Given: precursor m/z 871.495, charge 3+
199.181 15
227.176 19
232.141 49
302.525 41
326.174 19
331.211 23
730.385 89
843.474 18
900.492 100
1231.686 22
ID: ILPIDISGTIASTVFALGLGDQVVGR (90%)
Share of listed intensity explained: 90%; Observed mass: 2611.463 Da; Order not shown by the fragments: P3-V14, F15-L17, G20-V23, G25-R26
Ions assigned: a2 = 199.181 | b2 = 227.176 | y2 = 232.141 | int PID = 326.174 | y3 = 331.211 | y7 = 730.385 | y8 = 843.474 | y9 = 900.492 | y12 = 1231.686

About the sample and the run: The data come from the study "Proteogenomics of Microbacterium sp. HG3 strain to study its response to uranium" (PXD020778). In terms of species, the sample is from Microbacterium sp. Recorded for this sample: strain: HG3. The proteins underwent trypsin digestion. The instrument was Q Exactive HF.